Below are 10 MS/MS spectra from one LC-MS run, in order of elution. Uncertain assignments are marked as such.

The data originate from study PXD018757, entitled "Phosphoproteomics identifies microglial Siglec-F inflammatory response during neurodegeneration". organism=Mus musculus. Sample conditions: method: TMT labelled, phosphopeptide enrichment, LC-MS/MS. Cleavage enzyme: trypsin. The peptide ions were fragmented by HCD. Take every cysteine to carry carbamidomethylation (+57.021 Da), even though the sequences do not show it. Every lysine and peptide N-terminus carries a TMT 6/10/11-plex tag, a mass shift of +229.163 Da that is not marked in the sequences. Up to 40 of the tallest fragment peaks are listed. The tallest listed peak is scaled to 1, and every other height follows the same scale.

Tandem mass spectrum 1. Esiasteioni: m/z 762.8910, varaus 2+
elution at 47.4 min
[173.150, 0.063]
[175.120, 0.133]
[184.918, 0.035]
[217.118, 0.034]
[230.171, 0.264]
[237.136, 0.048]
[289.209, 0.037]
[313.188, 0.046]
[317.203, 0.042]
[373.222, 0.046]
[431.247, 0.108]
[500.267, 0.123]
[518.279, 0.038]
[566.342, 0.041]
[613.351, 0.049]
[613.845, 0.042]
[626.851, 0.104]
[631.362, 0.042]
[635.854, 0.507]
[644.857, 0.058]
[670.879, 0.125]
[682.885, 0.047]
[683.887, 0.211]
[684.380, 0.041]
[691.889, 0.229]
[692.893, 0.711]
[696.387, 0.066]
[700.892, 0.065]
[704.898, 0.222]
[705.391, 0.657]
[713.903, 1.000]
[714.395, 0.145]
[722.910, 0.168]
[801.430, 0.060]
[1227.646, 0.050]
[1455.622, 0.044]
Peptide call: SNSLST(ph)PRPTR (0.50); or SNSLS(ph)TPRPTR (0.45)
Protein match: Centrosomal protein of 170 kDa protein B (Cep170b, Q80U49)
Position in protein: 1099-1109
Annotation, assuming the first: 175.120: y(1) | 373.222: y(3) | 317.203: b(1) | 431.247: b(2) | 518.279: b(3) | 631.362: b(4) | 500.267: b(3)-H2O | 613.351: b(4)-H2O | 801.430: b(6)-H3PO4 | 626.851: b(10)-H3PO4++ | 289.209: a(1) | 713.903: precursor-H3PO4++ | 230.171: whole tag

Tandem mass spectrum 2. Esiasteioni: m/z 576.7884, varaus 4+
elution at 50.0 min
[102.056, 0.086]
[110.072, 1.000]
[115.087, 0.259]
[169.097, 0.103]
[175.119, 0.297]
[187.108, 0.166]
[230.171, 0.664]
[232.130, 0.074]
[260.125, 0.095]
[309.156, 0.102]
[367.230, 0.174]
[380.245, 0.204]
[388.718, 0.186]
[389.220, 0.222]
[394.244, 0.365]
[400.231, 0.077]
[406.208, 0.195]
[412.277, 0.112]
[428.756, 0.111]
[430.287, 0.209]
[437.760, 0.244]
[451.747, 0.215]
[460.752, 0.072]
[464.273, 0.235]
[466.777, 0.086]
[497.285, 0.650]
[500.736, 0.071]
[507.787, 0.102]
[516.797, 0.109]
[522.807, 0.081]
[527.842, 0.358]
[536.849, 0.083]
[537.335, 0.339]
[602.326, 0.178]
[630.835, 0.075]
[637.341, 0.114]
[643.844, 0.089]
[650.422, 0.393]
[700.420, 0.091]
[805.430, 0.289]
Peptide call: HVALHSASNGTPPAGT(ph)PPGAR (0.85)
Modifications: phosphorylation on T16
Chemical formula: C93[13C]4H156N30[15N]O32P
Bonds covered: 11 of 20
Protein match: Zinc finger and BTB domain-containing protein 20 (Zbtb20, Q8K0L9)
Position in protein: 680-700
Annotation: 175.119: y(1) | 400.231: y(4) | 497.285: y(5) | 500.736: y(10)++ | 367.230: b(1) | 537.335: b(3) | 650.422: b(4) | 394.244: b(5)++ | 437.760: b(6)++ | 516.797: b(8)++ | 602.326: b(10)++ | 637.341: y(7)-H3PO4 | 805.430: y(9)-H3PO4 | 451.747: y(10)-H3PO4++ | 428.756: b(6)-H2O++ | 464.273: b(7)-H2O++ | 507.787: b(8)-H2O++ | 643.844: b(11)-H2O++ | 169.097: internal PA | 110.072: immonium H | 230.171: whole tag

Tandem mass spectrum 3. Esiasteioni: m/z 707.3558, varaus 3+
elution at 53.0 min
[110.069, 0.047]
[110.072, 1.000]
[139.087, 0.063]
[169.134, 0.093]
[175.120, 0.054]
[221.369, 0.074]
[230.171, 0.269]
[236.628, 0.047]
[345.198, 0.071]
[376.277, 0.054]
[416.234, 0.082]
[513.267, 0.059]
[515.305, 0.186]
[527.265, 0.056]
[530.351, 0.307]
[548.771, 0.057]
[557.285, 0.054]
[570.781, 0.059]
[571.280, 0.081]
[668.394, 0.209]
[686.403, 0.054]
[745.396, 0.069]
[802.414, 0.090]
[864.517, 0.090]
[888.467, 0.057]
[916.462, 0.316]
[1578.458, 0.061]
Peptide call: DAVTEGNHSPVSS(ph)PGK (0.80); or DAVTEGNHSPVS(ph)SPGK (0.15)
Protein match: A-kinase anchor protein SPHKAP (Sphkap, Q6NSW3)
Position in protein: 1361-1376
Annotation, assuming the first: 376.277: y(1) | 530.351: y(3) | 345.198: b(1) | 416.234: b(2) | 515.305: b(3) | 745.396: b(5) | 802.414: b(6) | 916.462: b(7) | 527.265: b(8)++ | 570.781: b(9)++ | 686.403: y(5)-H3PO4 | 888.467: a(7) | 110.072: immonium H | 230.171: whole tag | 571.280: b(9)++ M+1

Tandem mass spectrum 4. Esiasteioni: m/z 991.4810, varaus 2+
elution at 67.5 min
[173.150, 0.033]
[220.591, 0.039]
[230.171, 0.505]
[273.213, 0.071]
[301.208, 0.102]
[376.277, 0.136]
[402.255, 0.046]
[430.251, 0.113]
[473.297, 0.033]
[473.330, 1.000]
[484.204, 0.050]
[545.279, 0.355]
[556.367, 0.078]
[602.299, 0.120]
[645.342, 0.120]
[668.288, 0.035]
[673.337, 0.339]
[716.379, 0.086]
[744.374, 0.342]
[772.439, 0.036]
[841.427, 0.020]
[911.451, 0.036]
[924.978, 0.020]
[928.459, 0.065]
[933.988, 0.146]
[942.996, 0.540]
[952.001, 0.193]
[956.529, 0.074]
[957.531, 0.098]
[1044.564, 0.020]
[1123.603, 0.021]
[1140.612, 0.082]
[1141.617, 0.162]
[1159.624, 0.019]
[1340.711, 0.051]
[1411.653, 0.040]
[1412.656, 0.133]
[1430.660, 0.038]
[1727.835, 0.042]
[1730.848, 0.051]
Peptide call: AEDGAAPSPSSET(ph)PK (0.90); or AEDGAAPSPSS(ph)ETPK (0.05)
Modifications: phosphorylation on T13
Chemical formula: C75[13C]8H135N18[15N]2O33P
Bonds covered: 10 of 14
Protein match: Myristoylated alanine-rich C-kinase substrate (Marcks, P26645)
Position in protein: 131-145
Annotation, assuming the first: 376.277: y(1) | 473.330: y(2) | 301.208: b(1) | 430.251: b(2) | 545.279: b(3) | 602.299: b(4) | 673.337: b(5) | 744.374: b(6) | 841.427: b(7) | 928.459: b(8) | 556.367: y(3)-H3PO4 | 772.439: y(5)-H3PO4 | 956.529: y(7)-H3PO4 | 1140.612: y(9)-H3PO4 | 1411.653: b(13)-H3PO4 | 273.213: a(1) | 402.255: a(2) | 645.342: a(5) | 716.379: a(6) | 230.171: whole tag

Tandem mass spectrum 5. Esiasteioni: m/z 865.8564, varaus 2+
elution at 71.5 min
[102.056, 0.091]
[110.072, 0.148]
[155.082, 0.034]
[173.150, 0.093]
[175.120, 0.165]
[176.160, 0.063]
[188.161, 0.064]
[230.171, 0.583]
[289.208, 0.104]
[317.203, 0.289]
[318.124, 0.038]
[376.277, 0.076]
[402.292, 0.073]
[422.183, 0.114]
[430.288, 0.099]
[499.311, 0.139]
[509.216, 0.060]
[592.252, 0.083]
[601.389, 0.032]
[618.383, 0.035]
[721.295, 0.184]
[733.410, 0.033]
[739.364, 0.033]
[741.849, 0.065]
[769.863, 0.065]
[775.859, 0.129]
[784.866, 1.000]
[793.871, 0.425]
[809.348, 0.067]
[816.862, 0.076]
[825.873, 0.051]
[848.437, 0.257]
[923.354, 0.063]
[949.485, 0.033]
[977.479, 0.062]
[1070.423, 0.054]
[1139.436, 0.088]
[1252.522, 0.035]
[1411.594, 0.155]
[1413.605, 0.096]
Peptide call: SLS(ph)FSDEM(ox)SSCR (0.85); or SLSFS(ph)DEM(ox)SSCR (0.15)
Modifications: phosphorylation on S3 and oxidation on M8
Chemical formula: C63[13C]4H109N17[15N]O29PS2
Bonds covered: 5 of 11
Protein match: Protein FAM53B (Fam53b, Q8BGR5)
Position in protein: 117-128
Annotation, assuming the first: 175.120: y(1) | 422.183: y(3) | 509.216: y(4) | 317.203: b(1) | 430.288: b(2) | 318.124: y(2)-NH3 | 592.252: y(5)-CH4SO | 721.295: y(6)-CH4SO | 923.354: y(8)-CH4SO | 1070.423: y(9)-CH4SO | 499.311: b(3)-H3PO4 | 733.410: b(5)-H3PO4 | 848.437: b(6)-H3PO4 | 977.479: b(7)-H3PO4 | 289.208: a(1) | 402.292: a(2) | 816.862: precursor-H3PO4++ | 102.056: immonium E | 230.171: whole tag

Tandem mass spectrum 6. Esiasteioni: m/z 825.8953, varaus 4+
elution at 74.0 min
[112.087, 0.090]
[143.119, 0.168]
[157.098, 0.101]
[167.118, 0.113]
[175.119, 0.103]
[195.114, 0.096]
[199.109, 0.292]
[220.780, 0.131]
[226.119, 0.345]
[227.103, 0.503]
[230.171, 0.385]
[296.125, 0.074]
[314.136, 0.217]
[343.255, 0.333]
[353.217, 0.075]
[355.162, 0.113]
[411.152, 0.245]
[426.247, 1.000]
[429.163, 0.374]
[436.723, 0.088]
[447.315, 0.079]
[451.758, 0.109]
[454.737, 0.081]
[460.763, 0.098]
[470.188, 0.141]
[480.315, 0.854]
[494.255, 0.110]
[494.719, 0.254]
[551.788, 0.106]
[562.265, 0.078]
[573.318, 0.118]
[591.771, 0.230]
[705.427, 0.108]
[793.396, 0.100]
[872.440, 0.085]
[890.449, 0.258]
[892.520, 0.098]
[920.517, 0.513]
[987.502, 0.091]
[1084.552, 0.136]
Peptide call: IHPQSQPQEDTSPESDIPPPPNSS(ph)PPGR (0.75); or IHPQSQPQEDTSPESDIPPPPNS(ph)SPPGR (0.15)
Protein match: Neutrophil cytosol factor 2 (Ncf2, O70145)
Position in protein: 301-328
Annotation, assuming the first: 175.119: y(1) | 426.247: y(4) | 494.719: y(9)++ | 591.771: y(11)++ | 343.255: b(1) | 480.315: b(2) | 705.427: b(4) | 353.217: b(4)++ | 920.517: b(6) | 460.763: b(6)++ | 573.318: b(8)++ | 793.396: y(8)-H3PO4 | 890.449: y(9)-H3PO4 | 987.502: y(10)-H3PO4 | 494.255: y(10)-H3PO4++ | 1084.552: y(11)-H3PO4 | 451.758: b(6)-H2O++ | 892.520: a(6) | 167.118: internal PP-CO | 195.114: internal PP | 199.109: internal PE-CO | 226.119: internal PQ | 227.103: internal PE | 296.125: internal SPE-H2O | 314.136: internal SPE | 355.162: internal PQE | 429.163: internal PESD | 470.188: internal PQED | 112.087: immonium R-NH3 | 230.171: whole tag

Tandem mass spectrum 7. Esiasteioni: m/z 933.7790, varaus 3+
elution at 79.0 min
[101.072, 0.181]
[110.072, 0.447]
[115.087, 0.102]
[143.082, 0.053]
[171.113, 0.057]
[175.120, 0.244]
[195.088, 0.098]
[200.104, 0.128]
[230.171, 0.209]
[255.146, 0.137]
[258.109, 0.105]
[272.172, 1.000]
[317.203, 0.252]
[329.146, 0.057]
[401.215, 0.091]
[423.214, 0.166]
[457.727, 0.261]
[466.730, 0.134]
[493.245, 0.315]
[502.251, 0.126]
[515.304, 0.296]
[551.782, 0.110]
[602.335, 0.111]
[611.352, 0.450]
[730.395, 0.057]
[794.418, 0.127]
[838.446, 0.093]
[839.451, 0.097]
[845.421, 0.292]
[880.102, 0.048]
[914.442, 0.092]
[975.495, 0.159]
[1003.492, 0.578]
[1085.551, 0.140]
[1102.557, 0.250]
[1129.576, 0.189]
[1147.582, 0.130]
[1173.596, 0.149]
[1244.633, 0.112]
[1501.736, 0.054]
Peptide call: SPTSQDSAVAAQEAPGHGTS(ph)PLEPR (0.90); or SPTSQDSAVAAQEAPGHGT(ph)SPLEPR (0.10)
Modifications: phosphorylation on S20
Chemical formula: C111[13C]4H185N33[15N]O45P
Bonds covered: 14 of 24
Protein match: Lateral signaling target protein 2 homolog (Zfyve28, Q6ZPK7)
Position in protein: 519-543
Annotation, assuming the first: 175.120: y(1) | 272.172: y(2) | 401.215: y(3) | 611.352: y(5) | 317.203: b(1) | 515.304: b(3) | 602.335: b(4) | 730.395: b(5) | 845.421: b(6) | 1003.492: b(8) | 1102.557: b(9) | 1173.596: b(10) | 1244.633: b(11) | 1501.736: b(13) | 255.146: y(2)-NH3 | 838.446: y(8)-H3PO4 | 975.495: y(9)-H3PO4 | 1129.576: y(11)-H3PO4 | 914.442: b(7)-H2O | 115.087: internal AA-CO | 143.082: internal AA | 171.113: internal AV | 195.088: internal GH | 200.104: internal AQ | 258.109: internal QE | 329.146: internal AQE | 101.072: immonium Q | 110.072: immonium H | 230.171: whole tag | 839.451: y(8)-H3PO4 M+1

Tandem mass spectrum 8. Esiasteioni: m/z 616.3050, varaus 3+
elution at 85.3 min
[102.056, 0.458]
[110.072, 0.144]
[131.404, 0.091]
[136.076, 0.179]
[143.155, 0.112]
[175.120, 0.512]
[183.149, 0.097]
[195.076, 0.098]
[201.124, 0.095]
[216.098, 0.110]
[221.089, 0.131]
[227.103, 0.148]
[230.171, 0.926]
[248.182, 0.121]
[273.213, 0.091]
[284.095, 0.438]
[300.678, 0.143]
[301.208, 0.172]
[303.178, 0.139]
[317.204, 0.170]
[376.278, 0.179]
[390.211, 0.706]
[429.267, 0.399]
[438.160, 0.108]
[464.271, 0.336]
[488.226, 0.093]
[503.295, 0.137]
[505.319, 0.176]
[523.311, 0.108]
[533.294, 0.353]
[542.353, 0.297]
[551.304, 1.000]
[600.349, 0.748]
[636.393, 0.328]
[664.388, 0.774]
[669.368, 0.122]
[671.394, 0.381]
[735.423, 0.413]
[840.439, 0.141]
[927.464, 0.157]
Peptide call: SFSLASSGNS(ph)PISQR (0.98)
Modifications: phosphorylation on S10
Chemical formula: C72[13C]4H125N21[15N]O29P
Bonds covered: 10 of 14
Protein match: Oxysterol-binding protein-related protein 11 (Osbpl11, Q8CI95)
Position in protein: 177-191
Annotation: 175.120: y(1) | 303.178: y(2) | 390.211: y(3) | 503.295: y(4) | 600.349: y(5) | 300.678: y(5)++ | 317.204: b(1) | 464.271: b(2) | 551.304: b(3) | 664.388: b(4) | 735.423: b(5) | 669.368: y(6)-H3PO4 | 840.439: y(8)-H3PO4 | 927.464: y(9)-H3PO4 | 533.294: b(3)-H2O | 523.311: a(3) | 636.393: a(4) | 201.124: internal SL | 216.098: internal SQ | 230.171: whole tag

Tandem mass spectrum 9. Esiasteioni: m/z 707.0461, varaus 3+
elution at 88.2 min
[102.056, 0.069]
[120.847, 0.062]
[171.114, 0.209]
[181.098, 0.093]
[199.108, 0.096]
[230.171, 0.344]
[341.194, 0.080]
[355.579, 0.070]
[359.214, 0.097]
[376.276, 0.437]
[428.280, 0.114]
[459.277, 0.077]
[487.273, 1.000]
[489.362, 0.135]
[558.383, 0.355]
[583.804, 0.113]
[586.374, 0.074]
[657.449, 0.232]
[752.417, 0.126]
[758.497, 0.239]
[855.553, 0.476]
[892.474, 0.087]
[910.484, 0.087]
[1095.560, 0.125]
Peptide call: EQPPAGTANAPTVS(ph)IK (0.99)
Modifications: phosphorylation on S14
Chemical formula: C84[13C]8H154N21[15N]2O31P
Bonds covered: 7 of 15
Protein match: Gamma-aminobutyric acid receptor subunit alpha-5 (Gabra5, Q8BHJ7)
Position in protein: 392-407
Annotation: 376.276: y(1) | 489.362: y(2) | 359.214: b(1) | 487.273: b(2) | 752.417: b(5) | 910.484: b(7) | 1095.560: b(9) | 558.383: y(3)-H3PO4 | 657.449: y(4)-H3PO4 | 758.497: y(5)-H3PO4 | 855.553: y(6)-H3PO4 | 428.280: y(6)-H3PO4++ | 892.474: b(7)-H2O | 459.277: a(2) | 171.114: internal PT-CO | 181.098: internal PT-H2O | 199.108: internal PT | 102.056: immonium E | 230.171: whole tag

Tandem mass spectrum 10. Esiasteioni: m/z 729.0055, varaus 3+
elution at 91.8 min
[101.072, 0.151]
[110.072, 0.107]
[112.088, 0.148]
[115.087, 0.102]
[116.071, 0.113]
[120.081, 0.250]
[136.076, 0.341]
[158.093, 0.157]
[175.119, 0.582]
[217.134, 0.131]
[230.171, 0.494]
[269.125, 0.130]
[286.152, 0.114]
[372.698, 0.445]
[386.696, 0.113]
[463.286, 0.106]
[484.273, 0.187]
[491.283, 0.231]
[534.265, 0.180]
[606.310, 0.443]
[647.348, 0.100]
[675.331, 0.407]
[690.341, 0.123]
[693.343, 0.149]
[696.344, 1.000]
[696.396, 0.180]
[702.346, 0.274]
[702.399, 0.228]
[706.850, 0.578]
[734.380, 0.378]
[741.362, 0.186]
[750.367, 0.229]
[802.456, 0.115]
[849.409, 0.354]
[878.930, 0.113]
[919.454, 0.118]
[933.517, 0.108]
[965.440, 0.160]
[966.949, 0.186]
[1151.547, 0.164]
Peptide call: GGFDS(ph)PFYRDSLSGSQR (0.99)
Modifications: phosphorylation on S5
Chemical formula: C89[13C]4H139N25[15N]O33P
Bonds covered: 8 of 16
Protein match: Hamartin (Tsc1, Q9EP53)
Position in protein: 498-514
Annotation: 175.119: y(1) | 534.265: y(5) | 647.348: y(6) | 734.380: y(7) | 849.409: y(8) | 706.850: y(12)++ | 491.283: b(3) | 606.310: b(4) | 158.093: y(1)-NH3 | 286.152: y(2)-NH3 | 1151.547: y(10)-NH3 | 741.362: y(13)-H3PO4++ | 675.331: b(5)-H3PO4 | 919.454: b(7)-H3PO4 | 463.286: a(3) | 696.344: precursor-H3PO4+++ | 101.072: immonium Q | 112.088: immonium R-NH3 | 120.081: immonium F | 136.076: immonium Y | 230.171: whole tag